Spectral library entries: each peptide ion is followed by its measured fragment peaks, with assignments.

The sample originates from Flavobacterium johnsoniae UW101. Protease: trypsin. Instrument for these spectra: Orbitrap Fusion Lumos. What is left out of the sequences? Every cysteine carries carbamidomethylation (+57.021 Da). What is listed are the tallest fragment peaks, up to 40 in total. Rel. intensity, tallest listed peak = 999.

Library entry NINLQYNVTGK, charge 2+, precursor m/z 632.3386
120.0804	241	?
129.1019	312	y1-H2O
130.0859	85	y1-NH3
136.0753	359	immonium Y
147.1125	316	y1
155.1177	90	?
175.1188	118	?
183.1129	147	?
200.1393	999	a2
204.1340	98	y2
214.1005	108	?
228.1342	276	b2
235.1192	125	?
242.0957	95	?
244.1652	148	?
283.1440	322	?
305.1820	146	y3
364.1639	111	?
398.1313	170	?
427.6976	84	?
428.1994	201	?
431.2617	102	?
476.2227	130	?
476.7251	230	?
518.2968	135	y5
545.3041	117	?
681.3570	327	y6
705.2344	87	?
708.3665	145	?
809.4142	146	y7
819.6640	84	?
848.4239	100	?
854.3908	104	?
922.5001	137	y8
951.4385	150	?
952.4448	197	?
963.4507	98	?
1001.5087	103	?
1019.5242	130	y9-NH3
1036.5424	378	y9
Assignment confidence: high, 99%

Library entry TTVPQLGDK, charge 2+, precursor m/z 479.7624
101.0704	51	immonium Q
105.3903	50	?
113.9965	60	?
114.8348	49	?
118.9068	53	?
120.0800	65	?
121.1477	49	?
129.1015	135	y1-H2O
129.1065	66	?
130.0853	110	y1-NH3
132.3995	56	?
136.0752	61	?
140.6450	61	?
144.8841	56	?
147.1122	86	y1
157.0966	94	?
158.3325	88	?
173.1275	69	?
175.1074	177	a2
177.2888	67	?
185.0914	400	b2-H2O
203.1021	175	b2
212.1390	126	?
226.1179	134	internal PQ
284.1597	178	b3-H2O
304.4387	88	?
327.2253	77	?
329.1812	143	y6 2+
334.2496	86	?
339.2029	118	internal PQL
380.1965	73	?
386.0385	81	?
432.2451	162	y4
436.5182	85	?
499.6750	77	?
500.2194	98	?
511.2517	125	internal PQLGD
572.0049	78	?
657.3552	999	y6
756.4221	195	y7
Assignment confidence: high, 98%

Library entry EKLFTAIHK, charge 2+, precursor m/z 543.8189
110.0710	223	immonium H
120.0805	249	immonium F
129.1020	999	y1-H2O
130.0861	178	y1-NH3
136.0753	175	?
147.1127	393	y1
149.1429	178	?
173.0919	140	?
185.1648	384	?
193.0972	152	?
199.1805	711	?
201.1235	147	?
213.1600	276	?
227.1755	226	?
240.1346	718	b2-H2O
244.1658	159	?
266.1609	268	y2-H2O
284.1718	517	y2
353.2186	241	b3-H2O
371.2281	246	b3
397.2542	172	y3
463.7444	210	?
534.8148	256	precursor-H2O 2+
535.2789	173	?
562.2738	175	?
569.3406	189	y5
645.3946	189	?
665.3026	183	?
716.4102	516	y6
746.4188	148	?
762.3542	475	?
794.3666	251	?
795.3699	277	?
811.4802	135	y7-H2O
816.4520	177	?
829.4928	738	y7
858.3666	206	?
859.5017	299	?
875.4371	697	?
972.5806	143	?
Assignment confidence: high, 99%

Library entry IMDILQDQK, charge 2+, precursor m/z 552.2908
104.4916	88	?
106.2122	99	?
127.8568	107	?
132.1968	102	?
132.2343	132	?
139.7338	120	?
147.1124	146	y1
150.0858	118	?
161.0265	120	?
167.7221	113	?
169.1331	835	?
169.9092	130	?
215.1383	217	?
217.1364	999	a2
229.1190	147	internal DI
245.1309	231	b2
250.9402	154	?
275.1713	267	y2
278.1584	121	?
350.8679	138	?
356.0418	159	?
360.1584	322	b3
363.4362	156	?
390.1989	267	y3
407.4453	166	?
421.2179	281	?
424.2253	198	?
498.2586	170	?
508.2800	178	?
519.6736	151	?
575.9263	153	?
631.3373	255	y5
661.6532	156	?
756.7198	165	?
859.4501	968	y7
990.4918	314	y8
Assignment confidence: high, 99%